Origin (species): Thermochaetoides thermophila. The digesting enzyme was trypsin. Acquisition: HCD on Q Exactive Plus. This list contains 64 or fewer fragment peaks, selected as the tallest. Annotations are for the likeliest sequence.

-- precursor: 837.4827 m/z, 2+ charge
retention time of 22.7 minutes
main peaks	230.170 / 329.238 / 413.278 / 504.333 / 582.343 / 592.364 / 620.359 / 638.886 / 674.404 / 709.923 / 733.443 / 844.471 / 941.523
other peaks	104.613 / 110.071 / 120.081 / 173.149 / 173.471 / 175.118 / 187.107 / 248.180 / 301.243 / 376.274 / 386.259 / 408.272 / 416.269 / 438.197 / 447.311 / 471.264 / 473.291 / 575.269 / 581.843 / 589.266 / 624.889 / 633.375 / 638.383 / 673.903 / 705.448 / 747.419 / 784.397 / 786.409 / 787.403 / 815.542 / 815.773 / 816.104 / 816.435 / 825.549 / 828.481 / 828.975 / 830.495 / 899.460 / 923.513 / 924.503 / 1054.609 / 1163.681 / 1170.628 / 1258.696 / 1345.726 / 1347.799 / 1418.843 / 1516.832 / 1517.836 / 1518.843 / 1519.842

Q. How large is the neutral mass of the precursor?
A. It is 1672.951 Da, since (m/z − 1.00728) × 2 gives that value.

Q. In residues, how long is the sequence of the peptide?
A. Residues: 12.

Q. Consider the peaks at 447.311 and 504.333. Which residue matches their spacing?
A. The gap equals 57.022 and corresponds to glycine (G), which has a residue mass of 57.021.

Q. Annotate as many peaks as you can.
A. y1 376.274, y2 447.311, y3 504.333, y4 633.375, y5 747.419, y6 844.471, y7 941.523, y7++ 471.264, y8 1054.609, y10 1258.696, y11 1345.726, b1 329.238, b2 416.269, b3 473.291, b4 620.359, b5 733.443, b6 830.495, b9 1170.628, y7-H2O 923.513, y7-NH3 924.503, a1 301.243, a4 592.364, a5 705.448, prec-H2O++ 828.481, prec-NH3++ 828.975, internal PPNE 438.197, Imm-F 120.081, tag ion 230.170

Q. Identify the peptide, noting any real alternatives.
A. [+229.1629]-VSGFLPPNEGAK[+229.1629]
Certainty: 99%
Also possible: none found

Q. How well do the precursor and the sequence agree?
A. Theoretical m/z 837.4850; mass error -2.7 ppm.

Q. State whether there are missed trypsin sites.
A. No site was missed.

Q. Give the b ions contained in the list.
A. b1, b2, b3, b4, b5, b6 and b9.

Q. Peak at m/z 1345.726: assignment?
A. Peak m/z 1345.726 -> y11: the last 11 residues (SGFLPPNEGAK), charge 1+.